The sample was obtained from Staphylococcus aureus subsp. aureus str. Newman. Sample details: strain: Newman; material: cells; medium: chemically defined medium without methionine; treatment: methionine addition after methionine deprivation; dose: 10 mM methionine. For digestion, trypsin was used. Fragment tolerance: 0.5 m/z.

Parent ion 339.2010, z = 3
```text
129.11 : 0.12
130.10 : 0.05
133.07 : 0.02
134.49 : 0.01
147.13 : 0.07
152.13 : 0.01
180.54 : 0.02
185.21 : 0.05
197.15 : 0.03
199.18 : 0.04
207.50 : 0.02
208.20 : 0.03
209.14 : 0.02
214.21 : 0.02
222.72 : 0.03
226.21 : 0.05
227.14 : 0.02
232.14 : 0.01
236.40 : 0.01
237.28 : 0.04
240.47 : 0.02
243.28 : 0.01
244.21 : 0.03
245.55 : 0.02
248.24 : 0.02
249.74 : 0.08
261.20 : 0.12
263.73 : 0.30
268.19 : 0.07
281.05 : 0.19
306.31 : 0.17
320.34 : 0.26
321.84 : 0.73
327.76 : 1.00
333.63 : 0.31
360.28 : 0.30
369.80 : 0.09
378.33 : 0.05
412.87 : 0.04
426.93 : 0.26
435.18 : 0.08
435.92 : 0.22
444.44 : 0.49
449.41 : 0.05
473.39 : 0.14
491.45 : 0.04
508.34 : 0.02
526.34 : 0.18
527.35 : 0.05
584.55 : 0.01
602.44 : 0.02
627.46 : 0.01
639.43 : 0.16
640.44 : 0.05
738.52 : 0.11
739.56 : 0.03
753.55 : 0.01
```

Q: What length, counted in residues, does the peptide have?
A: Residue count: 8.

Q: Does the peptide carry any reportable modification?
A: No, nothing to report.

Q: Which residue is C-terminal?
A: Lysine, written K.

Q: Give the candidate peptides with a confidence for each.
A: KREELVNK
Chance of being right: 99%

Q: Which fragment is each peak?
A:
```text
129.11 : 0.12 y1-H2O+
130.10 : 0.05 n/a
133.07 : 0.02 n/a
134.49 : 0.01 n/a
147.13 : 0.07 y1+
152.13 : 0.01 n/a
180.54 : 0.02 n/a
185.21 : 0.05 n/a
197.15 : 0.03 n/a
199.18 : 0.04 n/a
207.50 : 0.02 n/a
208.20 : 0.03 n/a
209.14 : 0.02 n/a
214.21 : 0.02 n/a
222.72 : 0.03 n/a
226.21 : 0.05 n/a
227.14 : 0.02 n/a
232.14 : 0.01 n/a
236.40 : 0.01 n/a
237.28 : 0.04 y4++
240.47 : 0.02 n/a
243.28 : 0.01 n/a
244.21 : 0.03 y2-NH3+
245.55 : 0.02 n/a
248.24 : 0.02 n/a
249.74 : 0.08 n/a
261.20 : 0.12 y2+
263.73 : 0.30 n/a
268.19 : 0.07 b2-NH3+
281.05 : 0.19 n/a
306.31 : 0.17 n/a
320.34 : 0.26 n/a
321.84 : 0.73 n/a
327.76 : 1.00 n/a
333.63 : 0.31 precursor-H2O+++
360.28 : 0.30 y3+
369.80 : 0.09 n/a
378.33 : 0.05 b6++
412.87 : 0.04 n/a
426.93 : 0.26 n/a
435.18 : 0.08 n/a
435.92 : 0.22 n/a
444.44 : 0.49 y7++
449.41 : 0.05 n/a
473.39 : 0.14 y4+
491.45 : 0.04 n/a
508.34 : 0.02 n/a
526.34 : 0.18 b4-NH3+
527.35 : 0.05 b4-NH3+ isotope
584.55 : 0.01 n/a
602.44 : 0.02 y5+
627.46 : 0.01 n/a
639.43 : 0.16 b5-NH3+
640.44 : 0.05 b5-NH3+ isotope
738.52 : 0.11 n/a
739.56 : 0.03 n/a
753.55 : 0.01 n/a
```

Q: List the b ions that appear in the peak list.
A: b6.